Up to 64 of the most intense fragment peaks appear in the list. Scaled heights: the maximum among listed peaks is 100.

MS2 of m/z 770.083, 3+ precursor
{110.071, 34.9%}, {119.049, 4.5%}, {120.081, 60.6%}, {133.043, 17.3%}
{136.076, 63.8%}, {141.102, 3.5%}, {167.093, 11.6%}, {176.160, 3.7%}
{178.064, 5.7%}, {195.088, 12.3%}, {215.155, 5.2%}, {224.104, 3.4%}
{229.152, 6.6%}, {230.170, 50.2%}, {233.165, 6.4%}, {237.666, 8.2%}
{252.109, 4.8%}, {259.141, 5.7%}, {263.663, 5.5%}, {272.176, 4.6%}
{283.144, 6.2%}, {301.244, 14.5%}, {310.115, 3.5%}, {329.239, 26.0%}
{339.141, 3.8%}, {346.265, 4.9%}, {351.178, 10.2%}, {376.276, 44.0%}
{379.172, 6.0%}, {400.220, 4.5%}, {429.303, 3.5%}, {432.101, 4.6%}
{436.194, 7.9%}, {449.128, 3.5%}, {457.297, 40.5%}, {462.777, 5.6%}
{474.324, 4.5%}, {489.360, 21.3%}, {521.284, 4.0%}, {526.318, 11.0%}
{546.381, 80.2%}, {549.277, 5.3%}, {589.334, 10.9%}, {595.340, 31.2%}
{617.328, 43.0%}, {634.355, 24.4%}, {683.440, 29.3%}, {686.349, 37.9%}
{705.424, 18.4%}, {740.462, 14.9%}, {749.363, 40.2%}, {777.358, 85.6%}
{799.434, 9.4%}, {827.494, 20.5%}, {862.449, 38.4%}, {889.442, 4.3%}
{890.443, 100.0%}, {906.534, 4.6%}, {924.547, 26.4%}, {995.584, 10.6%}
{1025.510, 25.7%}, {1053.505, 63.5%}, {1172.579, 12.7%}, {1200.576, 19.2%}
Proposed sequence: [TMT6plex]-VQC[Carbamidomethyl]C[Carbamidomethyl]LYFIAPSGHGLK[TMT6plex], 99%
Elemental formula: C99[13C]8H168N24[15N]2O26S2
Monoisotopic mass: 2307.2274 Da
Share of listed intensity explained: 81%
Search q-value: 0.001
Protein: Septin-7 (SEPTIN7, Q16181)
Residues: 158-173
Protein's organism: Homo sapiens
Measured neutral mass: 2307.227 Da
Stretches of unproven order: none
Assignments: imm(H) 110.071, imm(F) 120.081, imm(C(cam)) 133.043, imm(Y) 136.076, internal GH-CO 167.093, internal GH 195.088, cleaved tag 230.170, internal GHG 252.109, a1 301.244, b1 329.239, internal SGHG 339.141, y1 376.276, internal PSGH 379.172, a2 429.303, internal PSGHG 436.194, internal QC[Carbamidomethyl]C[Carbamidomethyl] 449.128, b2 457.297, y7++ 462.777, y2 489.360, y3 546.381, internal PSGHGL 549.277, a3 589.334, b3 617.328, y4 683.440, y5 740.462, a4 749.363, b4 777.358, y6 827.494, a5 862.449, b5 890.443, y7-H2O 906.534, y7 924.547, y8 995.584, a6 1025.510, b6 1053.505, a7 1172.579, b7 1200.576

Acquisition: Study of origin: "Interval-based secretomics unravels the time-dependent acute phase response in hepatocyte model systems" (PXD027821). Sample: Homo sapiens. Secretomes dried, processed by SP3, digested with trypsin/LysC, TMT-labelled, pooled, high-pH reversed-phase fractionated into 8 fractions; nanoLC C18 50 cm, DDA on Q Exactive Plus or Orbitrap Fusion Lumos. Conditions of this sample: material: secretome (cell culture supernatant). Digestion of the proteins employed trypsin.